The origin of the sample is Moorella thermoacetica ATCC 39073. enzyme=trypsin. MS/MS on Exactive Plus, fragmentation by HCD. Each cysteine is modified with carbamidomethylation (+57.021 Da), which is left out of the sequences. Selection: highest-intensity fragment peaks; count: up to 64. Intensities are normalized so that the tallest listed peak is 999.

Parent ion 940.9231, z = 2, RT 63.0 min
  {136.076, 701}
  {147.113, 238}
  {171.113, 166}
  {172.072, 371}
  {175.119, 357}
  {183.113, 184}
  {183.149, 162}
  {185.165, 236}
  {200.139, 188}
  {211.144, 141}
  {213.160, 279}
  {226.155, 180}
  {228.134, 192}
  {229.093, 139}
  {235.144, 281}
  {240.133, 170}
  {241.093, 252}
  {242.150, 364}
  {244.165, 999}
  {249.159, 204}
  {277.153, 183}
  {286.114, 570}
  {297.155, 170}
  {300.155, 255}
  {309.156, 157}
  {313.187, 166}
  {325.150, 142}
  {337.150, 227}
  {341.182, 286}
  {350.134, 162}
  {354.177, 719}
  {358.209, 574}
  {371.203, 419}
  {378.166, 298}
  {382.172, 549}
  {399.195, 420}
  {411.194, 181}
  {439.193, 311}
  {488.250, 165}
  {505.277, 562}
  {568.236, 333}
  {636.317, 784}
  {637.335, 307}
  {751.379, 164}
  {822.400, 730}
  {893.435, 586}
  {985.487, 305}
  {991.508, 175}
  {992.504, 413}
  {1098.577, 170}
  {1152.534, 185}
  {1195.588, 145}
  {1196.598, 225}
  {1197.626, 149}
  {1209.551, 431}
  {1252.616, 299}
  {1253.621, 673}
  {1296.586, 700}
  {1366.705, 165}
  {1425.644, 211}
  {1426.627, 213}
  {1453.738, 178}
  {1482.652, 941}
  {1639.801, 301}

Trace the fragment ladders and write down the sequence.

At charge 2+, a precursor m/z of 940.9231 gives a neutral mass of 1879.832 Da.

y ladder as read from the C-terminus, with water plus a proton (19.018) as the base:
y1 147.113: +128.095 = K
y2 244.165: +97.052 = P
y3 358.209: +114.044 = N
y4 505.277: +147.068 = F
y5 636.317: +131.040 = M
y6 822.400: +186.083 = W
y7 893.435: +71.035 = A
y8 992.504: +99.069 = V
y9 1152.534: +160.030 = C(+57.02)
y10 1209.551: +57.017 = G
y11 1296.586: +87.035 = S
y? 1482.652: +186.066 = possibly W, or A + D, or E + G (order not shown)
From the final y ion to the full peptide (MH+): 398.19 = an unassigned stretch

From the N-terminus, the b series, with one proton (1.007) as its origin:
b? 172.072: +171.065 = possibly G + N (order not shown)
b? 286.114: +114.042 = N
b? 399.195: +113.081 = L/I

That gives (171.065 Da)NL(186.066 Da)SGCVAWMFNPK; these steps do not settle the rest. L is written for L/I.

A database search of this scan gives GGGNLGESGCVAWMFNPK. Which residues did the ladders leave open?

171.065 = GGG (calculated 171.064)
186.066 = GE (calculated 186.064)
Whole peptide: calculated 1879.835 Da, measured 1879.832.

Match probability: 0.99
What each peak is: y(1) 147.113, internal LG 171.113, b(3) 172.072, internal NL-CO 200.139, y(2)-H2O 226.155, internal NL 228.134, internal GGN 229.093, y(2) 244.165, b(4) 286.114, internal LGE 300.155, y(3)-NH3 341.182, y(3) 358.209, a(5) 371.203, b(5)-NH3 382.172, b(5) 399.195, b(6)-NH3 439.193, y(4)-NH3 488.250, y(4) 505.277, b(7)-NH3 568.236, y(5) 636.317, y(6) 822.400, y(7) 893.435, y(8) 992.504, y(9) 1152.534, y(10) 1209.551, y(11) 1296.586, y(13) 1482.652
Likely also present: IQADSLGGFSLTDEASLR [z=2] - y(1) 175.119, b(2) 242.150, b(3) 313.187, y(9) 991.508, y(11) 1195.588, y(12) 1252.616